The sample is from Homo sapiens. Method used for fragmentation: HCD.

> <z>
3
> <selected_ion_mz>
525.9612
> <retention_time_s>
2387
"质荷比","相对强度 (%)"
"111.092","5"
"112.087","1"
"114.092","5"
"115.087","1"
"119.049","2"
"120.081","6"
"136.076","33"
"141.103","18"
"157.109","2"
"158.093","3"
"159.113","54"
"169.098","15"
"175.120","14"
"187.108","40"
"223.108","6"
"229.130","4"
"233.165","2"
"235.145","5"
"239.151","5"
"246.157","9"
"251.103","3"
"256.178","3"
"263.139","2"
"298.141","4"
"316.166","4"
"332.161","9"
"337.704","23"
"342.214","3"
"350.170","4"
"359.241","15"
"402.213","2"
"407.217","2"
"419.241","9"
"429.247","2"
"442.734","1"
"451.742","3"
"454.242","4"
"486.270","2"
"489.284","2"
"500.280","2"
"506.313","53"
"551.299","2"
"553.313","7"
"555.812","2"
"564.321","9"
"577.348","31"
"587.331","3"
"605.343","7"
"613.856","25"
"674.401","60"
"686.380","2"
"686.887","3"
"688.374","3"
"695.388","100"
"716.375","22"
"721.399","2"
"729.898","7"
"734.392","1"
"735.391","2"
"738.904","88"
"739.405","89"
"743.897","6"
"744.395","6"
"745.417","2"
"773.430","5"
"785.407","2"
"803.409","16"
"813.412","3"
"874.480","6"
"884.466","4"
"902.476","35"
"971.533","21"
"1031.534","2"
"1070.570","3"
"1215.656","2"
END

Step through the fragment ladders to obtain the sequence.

At charge 3+, a precursor m/z of 525.9612 gives a neutral mass of 1574.862 Da.

Reading from the C-terminal end, the y series starts at water plus a proton (19.018):
y1 175.120: +156.102 = R
y2 246.157: +71.037 = A
y3 359.241: +113.084 = L/I
y4 506.313: +147.072 = F
y5 577.348: +71.035 = A
y6 674.401: +97.053 = P
y8 874.480: +200.079 = a gap that may be A + E (this step gives no order)
y9 971.533: +97.053 = P
The last y ion falls 604.34 short of MH+, which corresponds to a gap of unknown composition

b ladder as read from the N-terminus, with a proton (1.007) as the base:
b2 187.108: +186.101 = a gap that may be S + V (this step gives no order)
b3 350.170: +163.062 = Y
b5 605.343: +255.173 = a gap that may be R + V (this step gives no order)
b7 773.430: +168.087 = a gap that may be A + P (this step gives no order)
b8 902.476: +129.046 = E
b10 1070.570: +168.094 = a gap that may be A + P (this step gives no order)

Between the cleavages of b 773.430 and y 874.480, by the precursor mass: 71.03 = A

These singly charged ions give only part of the sequence: <gap 186.101>Y<gap 255.173>PAEPAFLAR. I and L are not distinguished.

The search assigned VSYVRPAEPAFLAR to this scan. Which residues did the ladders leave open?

Gap 186.101 -> VS (186.100)
Gap 255.173 -> VR (255.170)
The peptide's calculated mass is 1574.857 Da.

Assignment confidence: confident, 99%
What each peak is:
  112.087 imm. R-NH3
  120.081 imm. F
  136.076 imm. Y
  157.109 y1-H2O
  158.093 y1-NH3
  159.113 a2
  169.098 b2-H2O
  175.120 y1
  187.108 b2
  223.108 int SY-CO
  229.130 y2-NH3
  235.145 int YV-CO
  246.157 y2
  251.103 int SY
  256.178 int VR
  263.139 int YV
  298.141 int PAE
  316.166 int PAF
  332.161 b3-H2O
  337.704 y6++
  342.214 y3-NH3
  350.170 b3
  359.241 y3
  419.241 int YVR
  442.734 b8-H2O++
  451.742 b8++
  454.242 int RPAE
  486.270 y9++
  489.284 y4-NH3
  506.313 y4
  555.812 y10-NH3++
  564.321 y10++
  577.348 y5
  587.331 b5-H2O
  605.343 b5
  613.856 y11++
  674.401 y6
  686.380 y12-H2O++
  686.887 y12-H2O++ iso1
  695.388 y12++
  729.898 y13-H2O++
  738.904 y13++
  739.405 y13++ iso1
  773.430 b7
  874.480 y8
  884.466 b8-H2O
  902.476 b8
  971.533 y9
  1070.570 b10